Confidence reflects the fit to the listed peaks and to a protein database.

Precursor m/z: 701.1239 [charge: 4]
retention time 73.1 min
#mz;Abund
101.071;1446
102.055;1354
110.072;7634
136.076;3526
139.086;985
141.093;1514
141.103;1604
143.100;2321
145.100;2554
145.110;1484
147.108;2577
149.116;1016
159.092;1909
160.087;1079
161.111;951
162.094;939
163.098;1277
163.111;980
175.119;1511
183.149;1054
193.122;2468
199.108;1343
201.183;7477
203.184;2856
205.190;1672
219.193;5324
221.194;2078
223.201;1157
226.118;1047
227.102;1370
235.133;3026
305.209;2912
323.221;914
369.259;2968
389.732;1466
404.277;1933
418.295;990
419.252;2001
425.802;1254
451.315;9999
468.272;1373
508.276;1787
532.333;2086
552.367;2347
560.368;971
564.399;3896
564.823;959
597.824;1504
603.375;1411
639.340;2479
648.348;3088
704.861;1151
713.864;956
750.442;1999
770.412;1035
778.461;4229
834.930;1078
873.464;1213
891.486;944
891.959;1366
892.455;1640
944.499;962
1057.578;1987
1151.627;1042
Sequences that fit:
1. [iTRAQ8plex]-NLPEDAIHTMIENLQPETK[iTRAQ8plex]	99%
Elemental formula: C108[13C]14H201N31[15N]2O39S
Calculated mass: 2800.4891 Da
Error: -8.0 ppm
Backbone bonds with an ion: 14 of 18
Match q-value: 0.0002
Protein match: Collagen alpha-1(XII) chain (COL12A1, Q99715)
Position in protein: 952-970
Species: Homo sapiens
Order not fixed by the main ion series: P3-D5, L14-Q15, P16-E17
Interpreted peaks:
101.071  immonium Q
102.055  immonium E
110.072  immonium H
389.732  y4^2
419.252  b1
451.315  y1
532.333  b2
552.367  y2
597.824  b8^2
639.340  b9-H2O^2
648.348  b9^2
704.861  b10-H2O^2
713.864  b10^2
770.412  b11^2
778.461  y4
834.930  b12^2
873.464  b5
891.959  b13^2
892.455  b13^2+i
944.499  b6
1057.578  b7

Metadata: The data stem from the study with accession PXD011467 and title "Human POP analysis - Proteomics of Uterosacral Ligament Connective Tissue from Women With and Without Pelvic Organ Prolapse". The sample originates from Homo sapiens. Sample conditions: material: uterosacral ligament connective tissue. The protease here was trypsin. Analysis was carried out on Q Exactive.